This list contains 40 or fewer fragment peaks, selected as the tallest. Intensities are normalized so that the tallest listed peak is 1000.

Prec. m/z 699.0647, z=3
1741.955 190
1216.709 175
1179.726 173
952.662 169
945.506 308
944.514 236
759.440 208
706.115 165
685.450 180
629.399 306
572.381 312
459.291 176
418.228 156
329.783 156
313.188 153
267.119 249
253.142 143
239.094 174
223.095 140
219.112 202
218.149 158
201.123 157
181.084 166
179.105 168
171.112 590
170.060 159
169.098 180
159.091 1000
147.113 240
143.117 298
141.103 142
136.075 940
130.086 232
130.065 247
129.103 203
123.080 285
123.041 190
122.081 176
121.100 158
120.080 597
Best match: AVLDGLLTPAEC(+57.02)GLLLQLAK
Chance of being right: 0.90
PTMs: carbamidomethylation on C12; Formula: C94H163N23O28S; Monoisotopic mass: 2094.1759 Da; Precursor mass error: -1.7 ppm; Cleavages seen: 6 of 19; Protein: procollagen-proline 3-dioxygenase (P3h3, A0AA76ENW5); Protein positions: 464-483
Fragment annotation: 129.103 y1-H2O, 130.086 y1-NH3, 143.117 a2, 147.113 y1, 171.112 b2, 201.123 y2-NH3, 218.149 y2, 313.188 internal QLA, 459.291 y4, 572.381 y5, 685.450 y6

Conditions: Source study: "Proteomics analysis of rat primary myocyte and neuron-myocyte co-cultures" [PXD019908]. The analysed material came from Rattus norvegicus. Experimental condition: material: neonatal cardiomyocyte and sympathetic neuron co-culture cells; treatment: co-culture with sympathetic stellate neurons. Enzyme: trypsin. Source instrument: Q Exactive.